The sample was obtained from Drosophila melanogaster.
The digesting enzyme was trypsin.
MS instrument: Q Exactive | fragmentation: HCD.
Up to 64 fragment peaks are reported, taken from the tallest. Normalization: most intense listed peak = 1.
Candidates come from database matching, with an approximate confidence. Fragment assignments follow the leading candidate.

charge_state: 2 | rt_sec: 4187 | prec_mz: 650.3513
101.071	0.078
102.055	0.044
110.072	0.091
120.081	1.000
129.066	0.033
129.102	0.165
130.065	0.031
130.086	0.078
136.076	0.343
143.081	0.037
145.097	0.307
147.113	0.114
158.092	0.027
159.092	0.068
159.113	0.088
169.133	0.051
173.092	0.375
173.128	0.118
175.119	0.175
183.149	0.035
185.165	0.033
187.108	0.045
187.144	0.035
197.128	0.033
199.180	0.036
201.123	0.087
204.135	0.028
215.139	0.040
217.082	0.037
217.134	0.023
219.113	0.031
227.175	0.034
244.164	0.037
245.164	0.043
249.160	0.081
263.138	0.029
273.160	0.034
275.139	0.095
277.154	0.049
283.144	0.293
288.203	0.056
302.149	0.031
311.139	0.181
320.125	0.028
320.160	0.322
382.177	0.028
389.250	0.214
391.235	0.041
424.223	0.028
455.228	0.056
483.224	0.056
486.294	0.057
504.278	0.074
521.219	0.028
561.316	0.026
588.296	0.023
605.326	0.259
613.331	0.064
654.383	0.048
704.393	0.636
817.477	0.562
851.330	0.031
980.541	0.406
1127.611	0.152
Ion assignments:
imm. F	120.081
imm. Y	136.076
a2	145.097
y1-NH3	158.092
b2	173.092
internal VT-CO	173.128
y1	175.119
internal TL-CO	187.144
internal TL-H2O	197.128
internal VT	201.123
internal TL	215.139
internal TD	217.082
internal AF	219.113
internal YI-CO	249.160
internal YI	277.154
internal FY-CO	283.144
y2	288.203
b3-H2O	302.149
internal FY	311.139
b3	320.160
internal AFY	382.177
y3	389.250
internal FYI	424.223
a4	455.228
b4	483.224
y4	504.278
y5-NH3	588.296
y5	605.326
y6	704.393
y7	817.477
y8	980.541
y9	1127.611
Best match: TAFYIVTDTLR
Certainty: 99%
Also possible: none
Formula: C60H94N14O18; Theoretical neutral mass: 1298.6871 Da; Explained intensity: 79%; Bonds covered: 9 of 10; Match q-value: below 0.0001; Protein: Probable RNA-binding protein CG14230 (CG14230, Q9VWD4); Measured neutral mass: 1298.688 Da; Residues the ladder does not order: T1-A2